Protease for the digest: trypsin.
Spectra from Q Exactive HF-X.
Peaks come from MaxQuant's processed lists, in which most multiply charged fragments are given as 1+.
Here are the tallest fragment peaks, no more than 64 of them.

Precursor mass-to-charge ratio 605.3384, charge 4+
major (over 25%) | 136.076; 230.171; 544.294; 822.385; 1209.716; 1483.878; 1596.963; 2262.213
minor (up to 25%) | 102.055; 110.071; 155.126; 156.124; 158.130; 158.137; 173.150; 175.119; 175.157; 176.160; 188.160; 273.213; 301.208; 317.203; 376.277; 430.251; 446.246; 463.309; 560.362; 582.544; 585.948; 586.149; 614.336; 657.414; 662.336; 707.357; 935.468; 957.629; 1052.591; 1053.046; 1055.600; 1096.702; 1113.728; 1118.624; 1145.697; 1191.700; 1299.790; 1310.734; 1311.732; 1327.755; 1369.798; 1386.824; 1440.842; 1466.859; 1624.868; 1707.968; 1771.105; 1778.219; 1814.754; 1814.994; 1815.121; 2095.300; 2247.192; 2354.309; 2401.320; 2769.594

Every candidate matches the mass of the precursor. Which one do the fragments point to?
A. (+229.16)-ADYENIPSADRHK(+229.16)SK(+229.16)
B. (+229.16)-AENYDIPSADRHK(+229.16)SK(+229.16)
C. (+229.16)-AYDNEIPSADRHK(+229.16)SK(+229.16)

B, which is (+229.16)-AENYDIPSADRHK(+229.16)SK(+229.16). Matches among the b and y ions: 11 for A, 14 for B and 11 for C.

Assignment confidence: 0.99
Peaks accounted for:
1483.88 → y9+
822.39 → b5+
230.17 → whole tag
1596.96 → y10+
544.29 → b3+
136.08 → imm Y
1466.86 → y9-NH3+
1113.73 → y5+
110.07 → imm H
376.28 → y1+
430.25 → b2+
1386.82 → y8+
463.31 → y2+
301.21 → b1+
957.63 → y4+
707.36 → b4+
1369.80 → y8-NH3+
273.21 → a1+
935.47 → b6+
1096.70 → y5-NH3+
1299.79 → y7+
102.06 → imm E